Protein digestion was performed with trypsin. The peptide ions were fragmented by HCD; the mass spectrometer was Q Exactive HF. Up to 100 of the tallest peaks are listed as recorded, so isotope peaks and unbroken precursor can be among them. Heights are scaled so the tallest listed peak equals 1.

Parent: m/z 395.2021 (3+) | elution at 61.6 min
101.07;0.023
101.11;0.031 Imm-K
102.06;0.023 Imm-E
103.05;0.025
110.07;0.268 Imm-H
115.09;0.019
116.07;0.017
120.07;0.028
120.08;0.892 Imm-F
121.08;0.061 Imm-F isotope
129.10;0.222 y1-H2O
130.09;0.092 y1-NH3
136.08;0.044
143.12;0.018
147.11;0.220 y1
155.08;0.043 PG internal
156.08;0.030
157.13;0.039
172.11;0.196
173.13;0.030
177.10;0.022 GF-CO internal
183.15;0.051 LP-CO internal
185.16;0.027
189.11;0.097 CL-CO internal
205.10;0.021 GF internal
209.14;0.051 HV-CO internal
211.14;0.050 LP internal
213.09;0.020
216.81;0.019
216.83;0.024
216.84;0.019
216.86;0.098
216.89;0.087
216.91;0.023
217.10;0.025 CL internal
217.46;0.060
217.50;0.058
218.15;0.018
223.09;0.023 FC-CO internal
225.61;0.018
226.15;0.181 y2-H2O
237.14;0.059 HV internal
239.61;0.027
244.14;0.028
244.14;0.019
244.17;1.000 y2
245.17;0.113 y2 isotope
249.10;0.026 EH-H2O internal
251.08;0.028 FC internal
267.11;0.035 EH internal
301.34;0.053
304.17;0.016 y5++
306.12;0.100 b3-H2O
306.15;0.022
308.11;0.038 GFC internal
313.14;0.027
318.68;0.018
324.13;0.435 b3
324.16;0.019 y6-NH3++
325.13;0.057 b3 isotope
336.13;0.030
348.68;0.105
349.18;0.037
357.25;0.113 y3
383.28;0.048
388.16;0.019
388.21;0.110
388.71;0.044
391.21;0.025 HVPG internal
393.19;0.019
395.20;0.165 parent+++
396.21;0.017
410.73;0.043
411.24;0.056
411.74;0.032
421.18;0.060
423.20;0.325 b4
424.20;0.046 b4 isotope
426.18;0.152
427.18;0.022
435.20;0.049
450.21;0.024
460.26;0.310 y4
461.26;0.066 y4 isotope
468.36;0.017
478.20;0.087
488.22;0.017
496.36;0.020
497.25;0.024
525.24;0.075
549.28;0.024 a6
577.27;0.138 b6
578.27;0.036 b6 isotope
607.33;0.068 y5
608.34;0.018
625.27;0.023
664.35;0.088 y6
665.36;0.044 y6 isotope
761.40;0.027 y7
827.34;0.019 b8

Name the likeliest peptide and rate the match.
GEHVPGFCLPK (confidence 0.99)

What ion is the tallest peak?
Ion y2 is the peak at m/z 244.17: the last 2 residues (PK), charge 1+.

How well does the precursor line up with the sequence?
Taking 395.2025 as the calculated m/z, the error equals -0.9 ppm.

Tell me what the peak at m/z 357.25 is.
m/z 357.25, ion y3, the last 3 residues (LPK), charge 1+.

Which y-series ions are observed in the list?
y1, y2, y3, y4, y5, y6 and y7.